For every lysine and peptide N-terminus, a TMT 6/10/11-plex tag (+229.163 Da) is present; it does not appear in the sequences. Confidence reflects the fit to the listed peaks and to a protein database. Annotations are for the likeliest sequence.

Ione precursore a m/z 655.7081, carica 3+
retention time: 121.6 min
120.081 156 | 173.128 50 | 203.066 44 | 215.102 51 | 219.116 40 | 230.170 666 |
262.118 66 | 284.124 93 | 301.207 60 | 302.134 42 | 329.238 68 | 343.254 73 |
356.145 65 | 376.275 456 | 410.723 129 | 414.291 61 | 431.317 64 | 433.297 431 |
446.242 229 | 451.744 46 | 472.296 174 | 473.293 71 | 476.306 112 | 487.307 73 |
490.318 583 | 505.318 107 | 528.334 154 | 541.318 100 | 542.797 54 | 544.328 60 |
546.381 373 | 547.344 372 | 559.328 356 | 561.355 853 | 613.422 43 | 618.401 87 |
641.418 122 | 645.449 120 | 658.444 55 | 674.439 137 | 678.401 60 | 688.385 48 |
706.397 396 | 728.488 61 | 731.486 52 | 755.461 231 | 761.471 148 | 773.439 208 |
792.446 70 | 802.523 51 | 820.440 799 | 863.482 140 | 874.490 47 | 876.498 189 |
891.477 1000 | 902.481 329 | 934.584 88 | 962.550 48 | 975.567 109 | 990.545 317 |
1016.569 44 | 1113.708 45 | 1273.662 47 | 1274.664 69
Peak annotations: y1 = 376.28, y2 = 490.32, y3 = 561.36, y4 = 674.44, y5 = 761.47, y6 = 876.50, y7 = 975.57, b1 = 343.25, b2 = 472.30, b3 = 559.33, b4 = 706.40, b5 = 820.44, b6 = 891.48, b7 = 990.55, y2-NH3 = 473.29, y3-NH3 = 544.33, b3-H2O = 541.32, b4-H2O = 688.39, b10-H2O = 1273.66, a4 = 678.40, a5 = 792.45, a6 = 863.48, a7 = 962.55, internal DS = 203.07, internal VD = 215.10, internal FN = 262.12, internal VDS-H2O = 284.12, internal VDS = 302.13, imm F = 120.08, tag ion = 230.17, b10-H2O iso1 = 1274.66
Best candidate: LESFNAVVDSLANK
Confidence in the match: 99%
Next best: nothing close
Modified residues: only the fixed ones
Formula: C82[13C]8H147N19[15N]2O27
Error: +2.1 ppm
Matched intensity: 65%
Backbone bonds with an ion: 13 of 13
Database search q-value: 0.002
Precursor neutral mass: 1964.102 Da
Likely also present: VFAPEEISAM[+15.9949]VLGK, 3+, precursor 655.71. Ions: y2 = 433.30, b2 = 476.31, y3 = 546.38, b3 = 547.34, y4 = 645.45, b5 = 773.44, b6 = 902.48

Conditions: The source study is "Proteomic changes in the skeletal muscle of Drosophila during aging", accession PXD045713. The sample was sourced from Drosophila melanogaster. The protein sample was treated with trypsin for digestion. The spectra come from Orbitrap Fusion, and fragmentation was by HCD.